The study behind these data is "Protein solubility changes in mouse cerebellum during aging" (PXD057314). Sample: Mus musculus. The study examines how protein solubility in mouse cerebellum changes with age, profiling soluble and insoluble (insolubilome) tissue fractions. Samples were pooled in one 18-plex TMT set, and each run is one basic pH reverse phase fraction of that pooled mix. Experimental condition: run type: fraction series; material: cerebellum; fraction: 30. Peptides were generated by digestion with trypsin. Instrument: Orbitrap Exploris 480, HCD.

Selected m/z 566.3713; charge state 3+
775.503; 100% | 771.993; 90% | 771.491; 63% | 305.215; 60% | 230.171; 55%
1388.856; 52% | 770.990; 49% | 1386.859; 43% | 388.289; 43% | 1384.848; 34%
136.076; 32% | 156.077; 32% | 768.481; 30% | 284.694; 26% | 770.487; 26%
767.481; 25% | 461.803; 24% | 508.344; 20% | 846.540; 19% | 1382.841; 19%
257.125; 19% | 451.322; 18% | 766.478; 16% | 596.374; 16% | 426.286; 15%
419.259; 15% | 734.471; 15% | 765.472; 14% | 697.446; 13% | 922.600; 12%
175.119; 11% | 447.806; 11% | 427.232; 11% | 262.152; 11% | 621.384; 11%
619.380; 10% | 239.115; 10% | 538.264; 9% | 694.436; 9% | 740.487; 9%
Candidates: {"(tmtpro)-NK(tmtpro)APGLGK(tmtpro)": "99%"}
PTMs: a TMTpro tag on the N-terminus, a TMTpro tag on K2 and a TMTpro tag on K8
Calculated monoisotopic mass: 1696.0817 Da
Precursor mass error: +6.1 ppm
Backbone bonds with an ion: 5 of 7
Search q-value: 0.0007
Source protein: Dual E2 ubiquitin-conjugating enzyme/E3 ubiquitin-protein ligase BIRC6 (Birc6, O88738)
Protein positions: 1131-1138
Organism: Mus musculus
Observed mass: 1696.092 Da
Residues whose order the peaks leave open: P4-L6
Peak labels: y1 451.322 | y2 508.344 | y5 775.503 | y6 846.540 | b1 419.259 | b2^2 426.286 | b3 922.600 | b3^2 461.803 | intact tag 305.215